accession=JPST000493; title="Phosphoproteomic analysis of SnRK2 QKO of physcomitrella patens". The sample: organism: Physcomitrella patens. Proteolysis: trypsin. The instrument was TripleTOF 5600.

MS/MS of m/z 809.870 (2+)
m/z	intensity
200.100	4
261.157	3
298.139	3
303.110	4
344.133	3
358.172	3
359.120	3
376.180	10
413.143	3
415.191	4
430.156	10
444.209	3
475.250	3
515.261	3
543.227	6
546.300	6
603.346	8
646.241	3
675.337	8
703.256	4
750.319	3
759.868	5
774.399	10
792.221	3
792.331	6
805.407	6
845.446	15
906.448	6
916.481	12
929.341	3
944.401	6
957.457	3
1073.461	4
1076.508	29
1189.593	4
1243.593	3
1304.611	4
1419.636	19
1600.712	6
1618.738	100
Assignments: y3+ at 261.157, y4+ at 376.180, y5+ at 475.250, y7+ at 675.337, y8+ at 774.399, y9+ at 845.446, y10+ at 916.481, y11+ at 1076.508, y12+ at 1189.593, y13+ at 1304.611, y14+ at 1419.636, b2+ at 200.100, b4+ at 430.156, b9+ at 944.401, b10+ at 1073.461, y4-H2O+ at 358.172, precursor+ at 1618.738, internal-C(cam)AA at 303.110, internal-QDD at 359.120
Likeliest peptide: AQDDIC(cam)AAVEAVDGGK
Conf.: almost certain, 99%
Competing matches: -
Mods: carbamidomethylation on C6
Molecular formula: C65H107N19O27S
Explained intensity: 74%
Bonds covered: 12 of 15
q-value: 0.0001
Neutral mass: 1617.725 Da